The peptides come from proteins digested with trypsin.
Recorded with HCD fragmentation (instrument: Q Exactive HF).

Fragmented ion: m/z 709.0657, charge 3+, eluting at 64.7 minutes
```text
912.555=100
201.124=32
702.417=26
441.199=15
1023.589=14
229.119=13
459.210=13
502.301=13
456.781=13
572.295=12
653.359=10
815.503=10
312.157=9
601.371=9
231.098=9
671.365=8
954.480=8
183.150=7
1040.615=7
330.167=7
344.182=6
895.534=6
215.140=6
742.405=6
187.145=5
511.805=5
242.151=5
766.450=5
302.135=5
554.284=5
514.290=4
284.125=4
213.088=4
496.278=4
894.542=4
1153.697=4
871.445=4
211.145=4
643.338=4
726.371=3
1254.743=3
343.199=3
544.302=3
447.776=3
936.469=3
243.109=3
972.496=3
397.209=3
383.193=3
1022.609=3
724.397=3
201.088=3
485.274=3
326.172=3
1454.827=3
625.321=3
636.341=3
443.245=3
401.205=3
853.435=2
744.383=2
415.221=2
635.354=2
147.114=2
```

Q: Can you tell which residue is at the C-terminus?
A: Lysine [K].

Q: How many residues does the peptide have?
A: It has 19 residues.

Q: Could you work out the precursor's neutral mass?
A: Computed: 2124.175 Da. Method: (m/z − 1.00728) × 3.

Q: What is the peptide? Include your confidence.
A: DLTEIVAETLQPLTVNQIK
Reliability: confident, 99%

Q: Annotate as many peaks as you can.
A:
- y8, 912.555
- a2, 201.124
- y6, 702.417
- b4-H2O, 441.199
- y9-NH3, 1023.589
- b2, 229.119
- b4, 459.210
- y4, 502.301
- y8++, 456.781
- b5, 572.295
- b6-H2O, 653.359
- y7, 815.503
- b3-H2O, 312.157
- y5, 601.371
- TE internal, 231.098
- b6, 671.365
- b9-H2O, 954.480
- PL-CO internal, 183.150
- y9, 1040.615
- b3, 330.167
- LTE internal, 344.182
- y8-NH3, 895.534
- LT internal, 215.140
- b7, 742.405
- LT-CO internal, 187.145
- y9-H2O++, 511.805
- LQ internal, 242.151
- AET internal, 302.135
- b5-H2O, 554.284
- AET-H2O internal, 284.125
- TE-H2O internal, 213.088
- y8-H2O, 894.542
- y10, 1153.697
- b8, 871.445
- PL internal, 211.145
- y11, 1254.743
- y6-NH3++, 343.199
- a5, 544.302
- y8-H2O++, 447.776
- NQ internal, 243.109
- b9, 972.496
- y9-H2O, 1022.609
- b7-H2O, 724.397
- AE internal, 201.088
- y4-NH3, 485.274
- LTE-H2O internal, 326.172
- y13, 1454.827
- VAET internal, 401.205
- b8-H2O, 853.435
- AETL internal, 415.221
- y1, 147.114

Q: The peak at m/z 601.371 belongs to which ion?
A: It is y5 at m/z 601.371: the last 5 residues (VNQIK), charge 1+.

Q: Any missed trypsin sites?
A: No missed sites.

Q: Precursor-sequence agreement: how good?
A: Theoretical m/z = 709.0632, thus error = +3.5 ppm.